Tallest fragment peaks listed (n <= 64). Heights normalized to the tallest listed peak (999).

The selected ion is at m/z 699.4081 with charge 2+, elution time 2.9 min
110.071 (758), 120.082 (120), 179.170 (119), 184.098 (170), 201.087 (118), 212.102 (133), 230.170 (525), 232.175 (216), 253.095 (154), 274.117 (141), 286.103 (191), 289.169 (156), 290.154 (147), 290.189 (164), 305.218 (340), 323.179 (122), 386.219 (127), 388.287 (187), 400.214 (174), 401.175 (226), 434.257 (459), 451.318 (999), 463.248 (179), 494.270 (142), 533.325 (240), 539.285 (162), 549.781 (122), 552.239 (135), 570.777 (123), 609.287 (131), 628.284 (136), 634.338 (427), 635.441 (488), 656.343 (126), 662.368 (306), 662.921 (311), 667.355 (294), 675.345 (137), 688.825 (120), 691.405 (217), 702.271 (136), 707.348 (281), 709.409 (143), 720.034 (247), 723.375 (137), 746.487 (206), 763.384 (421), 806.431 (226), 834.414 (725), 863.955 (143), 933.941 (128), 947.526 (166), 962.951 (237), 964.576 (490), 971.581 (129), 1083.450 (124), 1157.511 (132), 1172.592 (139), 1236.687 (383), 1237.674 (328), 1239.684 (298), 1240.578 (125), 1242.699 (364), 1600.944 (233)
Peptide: (tmtpro)-EEAEAIK(tmtpro)
Conf.: tentative
Runners-up: (tmtpro)-EEAEALK(tmtpro) (tentative)
Leucine and isoleucine cannot be told apart here.
Precursor neutral mass: 1396.802 Da
Identified fragments, taking the likeliest candidate: {"b1": 434.257, "y1": 451.318, "b3": 634.338, "y3": 635.441, "b4": 763.384, "b5": 834.414, "y6-NH3": 947.526, "y6": 964.576}

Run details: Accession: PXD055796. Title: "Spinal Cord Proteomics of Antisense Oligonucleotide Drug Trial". The biological material was derived from Homo sapiens. The sample: run type: fraction series; material: spinal cord tissue; extract: high-pH reversed-phase peptide fraction; fraction: 43. Protease: trypsin. Instrument and fragmentation method: Orbitrap Astral, HCD.